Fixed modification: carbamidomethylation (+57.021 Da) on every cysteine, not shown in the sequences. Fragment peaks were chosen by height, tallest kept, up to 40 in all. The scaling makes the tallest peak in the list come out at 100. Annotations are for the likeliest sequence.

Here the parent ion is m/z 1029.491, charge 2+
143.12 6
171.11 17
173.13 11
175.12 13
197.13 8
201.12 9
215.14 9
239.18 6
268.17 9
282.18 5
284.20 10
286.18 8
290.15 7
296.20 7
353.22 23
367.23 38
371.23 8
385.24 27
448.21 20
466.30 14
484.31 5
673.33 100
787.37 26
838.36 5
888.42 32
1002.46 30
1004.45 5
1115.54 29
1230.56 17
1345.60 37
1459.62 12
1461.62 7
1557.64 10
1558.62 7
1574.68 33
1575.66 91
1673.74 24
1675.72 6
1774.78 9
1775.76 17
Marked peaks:
ion	m/z
y1+ +R	175.12
y2+ +D	290.15
y4+ +GT	448.21
y6+ +PQ	673.33
y7+ +N	787.37
y8+ +T	888.42
y9+ +N	1002.46
y10+ +L	1115.54
y12+ +N[Deamidated]D	1345.60
y14+ +ND	1574.68
y15+ +V	1673.74
y16+ +T	1774.78
b2+ +VA	171.11
b3+ +I	284.20
b4+ +T	385.24
b5+ +V	484.31
y14-NH3+	1557.64
b4-H2O+	367.23
b5-H2O+	466.30
a2+	143.12
internal TV-CO	173.13
internal IT-H2O	197.13
internal TV	201.12
internal IT	215.14
internal AIT-H2O	268.17
internal AIT	286.18
Potential peptides:
1. VAITVNDN[Deamidated]DLNTNPQGTDR (prob. 90%)
2. VAITVN[Deamidated]DNDLNTNPQGTDR (prob. 10%)
Molecular formula: C83H136N26O35 | Bond coverage: 13 of 18 | Organism: Nitrososphaera viennensis | Residues the ladder does not order: V1-A2, N6-D7, N8-D9, P14-Q15, G16-T17

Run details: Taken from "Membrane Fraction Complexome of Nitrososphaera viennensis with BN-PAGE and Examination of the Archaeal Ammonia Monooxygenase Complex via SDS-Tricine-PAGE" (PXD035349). The specimen is from Nitrososphaera viennensis EN76. Conditions of this sample: strain: EN76; material: membrane fraction; medium: freshwater medium with ammonium chloride and pyruvate; setting: continuous bioreactor culture; extract: n-dodecyl-beta-D-maltoside solubilised membrane proteins, gel bands. Proteolysis was carried out with trypsin. The instrument used was Q Exactive HF. Fragments with a clear isotope pattern were recalculated as singly charged ions.